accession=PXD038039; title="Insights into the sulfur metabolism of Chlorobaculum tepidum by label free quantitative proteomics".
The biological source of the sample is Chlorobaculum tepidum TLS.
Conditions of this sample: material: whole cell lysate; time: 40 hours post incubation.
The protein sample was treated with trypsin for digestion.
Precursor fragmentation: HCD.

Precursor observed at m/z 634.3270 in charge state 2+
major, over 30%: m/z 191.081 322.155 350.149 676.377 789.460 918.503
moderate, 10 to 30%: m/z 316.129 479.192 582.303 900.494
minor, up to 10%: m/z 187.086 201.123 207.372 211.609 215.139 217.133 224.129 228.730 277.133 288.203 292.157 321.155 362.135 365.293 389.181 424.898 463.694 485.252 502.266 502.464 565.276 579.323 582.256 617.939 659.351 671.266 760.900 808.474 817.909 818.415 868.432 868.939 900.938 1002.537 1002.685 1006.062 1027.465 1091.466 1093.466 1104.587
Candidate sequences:
1) YWELPYQLR: 0.99
Formula: C62H86N14O15
Theoretical neutral mass: 1266.6397 Da
Precursor error: -0.2 ppm
Protein: Uncharacterized protein (CT1305, Q8KCV5)
Position in protein: 139-147
Protein's organism: Chlorobaculum tepidum
Measured neutral mass: 1266.639 Da
Residues the ladder does not order: Y6-Q7, L8-R9
Labelled peaks:
- y2, 288.203
- y4, 579.323
- y5, 676.377
- y6, 789.460
- y7, 918.503
- y8, 1104.587
- b2, 350.149
- b3, 479.192
- y5-NH3, 659.351
- y7-H2O, 900.494
- a2, 322.155
- int(WE), 316.129
- int(PYQ), 389.181
- int(LPYQ), 502.266
Probably co-isolated: VTDIM[+15.9949]RDEDLLPFYR (3+), giving b2 201.123, y3 485.252, y4 582.303, y6 808.474, b9 1091.466